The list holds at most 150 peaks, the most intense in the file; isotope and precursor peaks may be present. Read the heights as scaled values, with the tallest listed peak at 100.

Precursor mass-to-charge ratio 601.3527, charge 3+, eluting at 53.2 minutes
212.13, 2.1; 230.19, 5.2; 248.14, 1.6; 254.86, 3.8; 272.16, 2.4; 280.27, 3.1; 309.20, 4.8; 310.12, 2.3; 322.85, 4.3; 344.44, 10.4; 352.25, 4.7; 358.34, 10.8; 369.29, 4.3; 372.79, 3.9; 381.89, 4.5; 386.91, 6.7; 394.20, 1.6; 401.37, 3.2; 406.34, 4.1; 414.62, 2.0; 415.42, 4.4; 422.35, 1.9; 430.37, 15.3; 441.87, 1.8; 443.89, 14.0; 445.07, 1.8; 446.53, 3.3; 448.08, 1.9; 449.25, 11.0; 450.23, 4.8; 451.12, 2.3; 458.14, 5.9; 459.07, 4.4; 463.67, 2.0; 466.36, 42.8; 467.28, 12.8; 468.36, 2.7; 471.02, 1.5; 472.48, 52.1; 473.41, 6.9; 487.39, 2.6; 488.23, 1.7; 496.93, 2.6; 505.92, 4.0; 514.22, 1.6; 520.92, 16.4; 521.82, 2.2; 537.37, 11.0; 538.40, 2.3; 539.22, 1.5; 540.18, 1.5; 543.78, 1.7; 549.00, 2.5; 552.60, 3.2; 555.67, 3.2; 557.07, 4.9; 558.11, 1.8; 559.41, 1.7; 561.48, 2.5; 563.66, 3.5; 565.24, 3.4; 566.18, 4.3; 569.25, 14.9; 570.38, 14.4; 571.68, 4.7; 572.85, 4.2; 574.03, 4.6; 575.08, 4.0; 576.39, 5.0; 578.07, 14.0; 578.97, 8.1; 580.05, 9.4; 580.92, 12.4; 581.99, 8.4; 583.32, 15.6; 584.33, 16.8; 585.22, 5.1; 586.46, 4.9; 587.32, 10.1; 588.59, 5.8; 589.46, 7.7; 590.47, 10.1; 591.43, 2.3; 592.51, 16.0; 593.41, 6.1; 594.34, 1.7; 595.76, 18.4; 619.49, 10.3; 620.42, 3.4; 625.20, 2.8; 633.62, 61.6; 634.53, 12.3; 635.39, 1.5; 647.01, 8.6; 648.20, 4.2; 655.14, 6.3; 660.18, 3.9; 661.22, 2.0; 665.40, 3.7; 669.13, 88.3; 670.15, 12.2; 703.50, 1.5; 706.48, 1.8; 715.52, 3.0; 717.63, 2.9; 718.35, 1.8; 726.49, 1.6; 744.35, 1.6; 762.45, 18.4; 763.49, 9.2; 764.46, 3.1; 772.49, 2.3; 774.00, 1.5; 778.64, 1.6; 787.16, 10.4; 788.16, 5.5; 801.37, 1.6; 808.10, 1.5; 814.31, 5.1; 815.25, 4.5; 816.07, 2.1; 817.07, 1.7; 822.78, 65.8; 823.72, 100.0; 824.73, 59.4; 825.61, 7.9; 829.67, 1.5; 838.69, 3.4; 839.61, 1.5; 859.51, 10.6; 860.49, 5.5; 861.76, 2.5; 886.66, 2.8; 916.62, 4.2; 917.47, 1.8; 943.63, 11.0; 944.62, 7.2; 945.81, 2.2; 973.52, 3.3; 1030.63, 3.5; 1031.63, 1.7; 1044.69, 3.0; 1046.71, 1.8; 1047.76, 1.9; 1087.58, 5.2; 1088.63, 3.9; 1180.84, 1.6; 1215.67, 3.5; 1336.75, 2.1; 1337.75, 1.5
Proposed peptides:
- (+229.16)-K(+229.16)GAGGGGPPQAPPPR (0.99)
Calculated monoisotopic mass: 1801.0364 Da
Mass error: -0.1 ppm
Matched intensity: 42%
Protein's organism: Homo sapiens
Order not shown by the fragments: P14-R15
Peak annotations:
y2	272.16
y3	369.29
y4	466.36
y5	537.37
y6	665.40
y7	762.45
y7++	381.89
y8	859.51
y8++	430.37
y9	916.62
y10	973.52
y10++	487.39
y11	1030.63
y12	1087.58
y13++	580.05
y14	1215.67
b1	587.32
b3	715.52
b3++	358.34
b4	772.49
b6	886.66
b6++	443.89
b7	943.63
b7++	472.48
b8++	520.92
b9++	569.25
b10++	633.62
b11	1336.75
b11++	669.13
y4-NH3	449.25
precursor-H2O+++	595.76
y4 iso1	467.28
y5 iso1	538.40
y7 iso1	763.49
y8 iso1	860.49
y9 iso1	917.47
b7 iso1	944.62
y11 iso1	1031.63
y12 iso1	1088.63
b11 iso1	1337.75

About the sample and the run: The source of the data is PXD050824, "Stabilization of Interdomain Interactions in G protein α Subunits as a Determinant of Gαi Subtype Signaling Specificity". Organism of origin: Homo sapiens. Enzymatic digestion was performed using trypsin. Recorded with CID fragmentation (instrument: Orbitrap Fusion). Low-resolution MS/MS; allow 0.5 m/z on fragment masses.